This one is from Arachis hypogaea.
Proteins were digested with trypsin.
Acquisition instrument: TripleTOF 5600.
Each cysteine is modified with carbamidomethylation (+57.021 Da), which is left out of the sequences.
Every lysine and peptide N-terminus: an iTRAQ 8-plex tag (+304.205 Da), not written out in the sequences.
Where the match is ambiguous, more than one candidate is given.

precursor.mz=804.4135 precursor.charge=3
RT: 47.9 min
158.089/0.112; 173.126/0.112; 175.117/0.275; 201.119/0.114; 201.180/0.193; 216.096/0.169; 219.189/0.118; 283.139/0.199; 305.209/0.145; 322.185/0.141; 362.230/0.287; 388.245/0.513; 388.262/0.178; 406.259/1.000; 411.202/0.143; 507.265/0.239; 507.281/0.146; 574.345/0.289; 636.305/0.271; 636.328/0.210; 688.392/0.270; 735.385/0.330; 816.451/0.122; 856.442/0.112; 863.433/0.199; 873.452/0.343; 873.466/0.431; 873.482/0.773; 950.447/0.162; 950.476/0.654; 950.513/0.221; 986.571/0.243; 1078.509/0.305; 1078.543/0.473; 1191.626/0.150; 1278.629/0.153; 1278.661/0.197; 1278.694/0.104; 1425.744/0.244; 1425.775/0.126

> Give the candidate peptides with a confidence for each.
TPANQGIFSIQSQVENAFR (confidence 99%)

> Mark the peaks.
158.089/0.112 y1-NH3; 173.126/0.112 ?; 175.117/0.275 y1; 201.119/0.114 ?; 201.180/0.193 ?; 216.096/0.169 int QS; 219.189/0.118 ?; 283.139/0.199 int PAN; 305.209/0.145 whole tag; 322.185/0.141 y2; 362.230/0.287 ?; 388.245/0.513 ?; 388.262/0.178 ?; 406.259/1.000 b1; 411.202/0.143 ?; 507.265/0.239 y4; 507.281/0.146 ?; 574.345/0.289 b3; 636.305/0.271 y5; 636.328/0.210 ?; 688.392/0.270 b4; 735.385/0.330 y6; 816.451/0.122 b5; 856.442/0.112 b6-NH3; 863.433/0.199 y7; 873.452/0.343 ?; 873.466/0.431 b6; 873.482/0.773 ?; 950.447/0.162 ?; 950.476/0.654 y8; 950.513/0.221 ?; 986.571/0.243 b7; 1078.509/0.305 ?; 1078.543/0.473 y9; 1191.626/0.150 y10; 1278.629/0.153 y11; 1278.661/0.197 ?; 1278.694/0.104 ?; 1425.744/0.244 ?; 1425.775/0.126 ?

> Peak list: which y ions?
y1, y2, y4, y5, y6, y7, y8, y9, y10 and y11.

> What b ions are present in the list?
b1, b3, b4, b5, b6 and b7.

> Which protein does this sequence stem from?
aspartate--tRNA ligase (Ahy_A06g030553, A0A445CWQ9), residues 234 to 252 (not unique: other genes encoding it, 1).